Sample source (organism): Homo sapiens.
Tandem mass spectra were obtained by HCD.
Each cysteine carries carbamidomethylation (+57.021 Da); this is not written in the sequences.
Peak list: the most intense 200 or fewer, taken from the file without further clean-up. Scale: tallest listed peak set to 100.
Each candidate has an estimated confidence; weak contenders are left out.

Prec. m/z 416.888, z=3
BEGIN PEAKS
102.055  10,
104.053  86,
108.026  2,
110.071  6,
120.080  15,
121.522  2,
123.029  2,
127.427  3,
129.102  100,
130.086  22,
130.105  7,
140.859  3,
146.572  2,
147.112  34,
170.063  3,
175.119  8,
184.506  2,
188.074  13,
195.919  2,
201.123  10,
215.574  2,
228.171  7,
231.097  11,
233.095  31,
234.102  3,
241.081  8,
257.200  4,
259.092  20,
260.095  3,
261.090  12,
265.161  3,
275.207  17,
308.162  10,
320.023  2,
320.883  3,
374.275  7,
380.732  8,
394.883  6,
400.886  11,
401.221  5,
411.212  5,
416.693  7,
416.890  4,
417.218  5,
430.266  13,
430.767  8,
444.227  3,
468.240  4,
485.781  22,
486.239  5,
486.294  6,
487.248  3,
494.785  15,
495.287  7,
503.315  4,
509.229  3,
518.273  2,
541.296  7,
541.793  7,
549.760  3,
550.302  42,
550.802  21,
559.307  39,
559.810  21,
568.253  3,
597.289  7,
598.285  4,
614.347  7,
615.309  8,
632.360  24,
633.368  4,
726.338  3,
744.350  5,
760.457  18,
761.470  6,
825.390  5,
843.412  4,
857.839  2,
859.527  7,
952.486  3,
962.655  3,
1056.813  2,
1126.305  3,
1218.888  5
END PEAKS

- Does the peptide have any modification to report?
  No, none to report.

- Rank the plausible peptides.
  MEEVKEEVKK
Est. probability: 99%

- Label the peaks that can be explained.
  y1-H2O at 129.102 | M immonium at 104.053 | y9-H2O²⁺ at 550.302 | y9²⁺ at 559.307 | y1 at 147.112 | a2 at 233.095 | y5 at 632.360 | y1-NH3 at 130.086 | y8-H2O²⁺ at 485.781 | y9²⁺+i at 559.810 | y9-H2O²⁺+i at 550.802 | EE internal at 259.092 | y6 at 760.457 | y2 at 275.207 | y8²⁺ at 494.785 | y7²⁺ at 430.266 | b2 at 261.090 | EE-CO internal at 231.097 | E immonium at 102.055 | y7²⁺+i at 430.767 | y6²⁺ at 380.732 | EE-H2O internal at 241.081 | y1-H2O+i at 130.105 | y8²⁺+i at 495.287 | VK internal at 228.171 | y7 at 859.527 | y5-H2O at 614.347 | y3 at 374.275 | y4-NH3 at 486.294 | prec-NH3³⁺ at 411.212 | y4 at 503.315 | y5+i at 633.368 | prec³⁺ at 416.890 | EE internal+i at 260.095

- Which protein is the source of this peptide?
  Probable ATP-dependent RNA helicase DDX46 (DDX46, Q7L014), residues 232 to 241.

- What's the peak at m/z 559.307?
  Ion y9²⁺ is the peak at m/z 559.307: the last 9 residues (EEVKEEVKK), charge 2+.